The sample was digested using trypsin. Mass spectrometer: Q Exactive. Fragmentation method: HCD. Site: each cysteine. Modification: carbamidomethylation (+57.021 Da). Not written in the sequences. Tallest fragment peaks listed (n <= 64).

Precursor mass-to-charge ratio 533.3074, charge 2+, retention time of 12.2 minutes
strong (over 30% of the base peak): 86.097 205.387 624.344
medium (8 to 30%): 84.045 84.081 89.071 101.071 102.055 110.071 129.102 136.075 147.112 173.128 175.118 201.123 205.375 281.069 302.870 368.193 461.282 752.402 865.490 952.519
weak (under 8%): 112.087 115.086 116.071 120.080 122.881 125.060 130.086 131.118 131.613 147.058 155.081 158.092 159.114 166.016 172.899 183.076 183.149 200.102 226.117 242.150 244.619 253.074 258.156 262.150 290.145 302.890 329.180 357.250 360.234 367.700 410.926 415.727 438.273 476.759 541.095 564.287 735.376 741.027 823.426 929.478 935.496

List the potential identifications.
ISLQYTGKR, 0.99

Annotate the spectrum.
immonium Q-NH3 = 84.045; immonium K-NH3 = 84.081; immonium L/I = 86.097; immonium Q = 101.071; immonium R-NH3 = 112.087; immonium Y = 136.075; y1-NH3 = 158.092; a2 = 173.128; y1 = 175.118; b2 = 201.123; internal-LQ = 242.150; internal-SLQ = 329.180; y3 = 360.234; y6-H2O(2+) = 367.700; y6-NH3(2+) = 368.193; y4 = 461.282; y8(2+) = 476.759; y5 = 624.344; y6-NH3 = 735.376; y6 = 752.402; y7 = 865.490; y8-NH3 = 935.496; y8 = 952.519

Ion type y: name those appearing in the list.
y1, y3, y4, y5, y6, y7 and y8.

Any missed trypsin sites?
Missed cleavages: 1; C-terminal to K8.

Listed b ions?
b2.